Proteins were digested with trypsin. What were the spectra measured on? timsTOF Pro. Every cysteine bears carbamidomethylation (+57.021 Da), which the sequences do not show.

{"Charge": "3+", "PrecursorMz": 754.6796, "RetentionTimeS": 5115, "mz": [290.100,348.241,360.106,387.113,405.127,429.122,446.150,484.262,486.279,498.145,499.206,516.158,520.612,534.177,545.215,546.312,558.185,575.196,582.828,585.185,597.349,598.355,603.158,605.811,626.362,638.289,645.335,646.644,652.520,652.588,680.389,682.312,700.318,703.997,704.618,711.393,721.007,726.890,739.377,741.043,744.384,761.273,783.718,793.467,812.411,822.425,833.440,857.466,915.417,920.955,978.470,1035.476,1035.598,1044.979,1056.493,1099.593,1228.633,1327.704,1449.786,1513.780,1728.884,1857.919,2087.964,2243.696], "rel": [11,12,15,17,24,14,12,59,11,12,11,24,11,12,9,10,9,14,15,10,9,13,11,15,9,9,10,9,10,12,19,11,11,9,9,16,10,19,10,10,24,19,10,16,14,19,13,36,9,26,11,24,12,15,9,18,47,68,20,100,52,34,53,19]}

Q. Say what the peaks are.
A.
- y4, 484.262
- y5 +L, 597.349
- y6 +M[+15.9949], 744.384
- y7 +L, 857.466
- y9 +EL, 1099.593
- y10 +E, 1228.633
- y11 +V, 1327.704
- y12 +W, 1513.780
- y14 +SQ, 1728.884
- y15 +E, 1857.919
- b3 +SSD, 290.100
- b4 +D, 405.127
- b5 +E, 534.177
- y6-CH4SO, 680.389
- y7-CH4SO, 793.467
- y9-CH4SO, 1035.598
- y10-H2O^2, 605.811
- y12-CH4SO, 1449.786
- y13-H2O^2, 812.411
- y15-NH3^2, 920.955
- y16-NH3^2, 978.470
- b4-H2O, 387.113
- b5-H2O, 516.158
- b18-H2O^2, 1035.476
- internal DDE, 360.106

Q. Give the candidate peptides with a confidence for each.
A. SSDDESQWVEELLM[+15.9949]LHTAR 0.99